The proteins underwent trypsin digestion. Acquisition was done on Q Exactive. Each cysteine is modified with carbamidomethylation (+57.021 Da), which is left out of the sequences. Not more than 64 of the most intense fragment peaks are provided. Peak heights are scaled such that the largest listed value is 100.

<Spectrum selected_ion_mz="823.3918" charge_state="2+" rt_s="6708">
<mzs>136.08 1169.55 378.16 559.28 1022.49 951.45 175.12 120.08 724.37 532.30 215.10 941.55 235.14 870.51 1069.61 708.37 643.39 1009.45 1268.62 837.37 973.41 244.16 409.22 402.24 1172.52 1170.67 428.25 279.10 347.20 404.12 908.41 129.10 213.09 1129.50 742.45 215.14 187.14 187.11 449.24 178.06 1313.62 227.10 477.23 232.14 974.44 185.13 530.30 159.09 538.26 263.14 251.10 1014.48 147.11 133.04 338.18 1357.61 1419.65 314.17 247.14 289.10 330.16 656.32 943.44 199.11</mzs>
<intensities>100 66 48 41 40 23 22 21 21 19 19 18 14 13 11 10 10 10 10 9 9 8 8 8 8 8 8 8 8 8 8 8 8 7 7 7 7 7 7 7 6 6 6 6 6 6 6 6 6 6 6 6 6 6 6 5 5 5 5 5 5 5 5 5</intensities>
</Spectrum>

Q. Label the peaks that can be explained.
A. 120.08 (Imm-F), 136.08 (Imm-Y), 175.12 (y1), 187.11 (a2), 215.10 (b2), 235.14 (internal YV-CO), 247.14 (internal VF), 251.10 (internal DY-CO), 263.14 (internal YV), 279.10 (internal DY), 314.17 (internal LEA), 338.18 (y2), 378.16 (b3), 409.22 (y3), 449.24 (a4), 477.23 (b4), 538.26 (y4), 708.37 (y6), 951.45 (y8), 1022.49 (y9), 1169.55 (y10), 1268.62 (y11)

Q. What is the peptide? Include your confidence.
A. VDYVFAENGLEAYR (90%)
Likely also present: QEDLAVDSDVVQYTAYDPDTAR [z=3] - 347.20 (y3), 559.28 (y5), 656.32 (b6), 837.37 (y7), 908.41 (y8), 973.41 (b9), 1009.45 (y9), 1172.52 (y10)